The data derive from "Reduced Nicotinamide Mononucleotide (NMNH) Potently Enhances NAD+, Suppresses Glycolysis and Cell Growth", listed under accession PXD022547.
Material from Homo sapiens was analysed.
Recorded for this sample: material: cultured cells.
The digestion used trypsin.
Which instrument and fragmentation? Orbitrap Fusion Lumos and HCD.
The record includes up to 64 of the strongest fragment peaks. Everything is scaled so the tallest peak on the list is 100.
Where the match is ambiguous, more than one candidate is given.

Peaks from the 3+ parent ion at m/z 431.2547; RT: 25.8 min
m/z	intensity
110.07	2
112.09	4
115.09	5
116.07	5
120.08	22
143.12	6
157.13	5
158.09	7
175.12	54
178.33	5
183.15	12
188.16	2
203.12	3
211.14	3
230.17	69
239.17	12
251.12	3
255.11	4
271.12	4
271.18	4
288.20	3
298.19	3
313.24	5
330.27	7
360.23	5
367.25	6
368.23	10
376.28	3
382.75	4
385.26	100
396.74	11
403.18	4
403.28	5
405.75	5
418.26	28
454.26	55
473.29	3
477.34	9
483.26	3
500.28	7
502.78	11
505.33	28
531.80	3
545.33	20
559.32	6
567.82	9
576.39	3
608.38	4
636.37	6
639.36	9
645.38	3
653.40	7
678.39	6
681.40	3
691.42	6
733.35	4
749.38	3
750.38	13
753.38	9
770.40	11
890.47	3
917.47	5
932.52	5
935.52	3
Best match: [+229.1629]-KFMRDPIR (probable)
Modified residues: a TMT 6/10/11-plex tag on the N-terminus
Mass error: -0.8 ppm
Intensity explained: 68%
Cleavages seen: 6 of 7
Order not shown by the fragments: K1-F2
Annotated peaks:
112.09  R-NH3 immonium
120.08  F immonium
158.09  y1-NH3
175.12  y1
183.15  PI-CO internal
211.14  PI internal
230.17  intact tag
271.18  y2-NH3
288.20  y2
330.27  a1
367.25  y3-H2O
368.23  y3-NH3
385.26  y3
396.74  b4 2+
403.18  MRD internal
454.26  b5 2+
477.34  a2
483.26  y4-NH3
500.28  y4
502.78  b6 2+
505.33  b2
608.38  a3
636.37  b3
639.36  y5-NH3
770.40  y6-NH3
890.47  b5-NH3
917.47  y7-NH3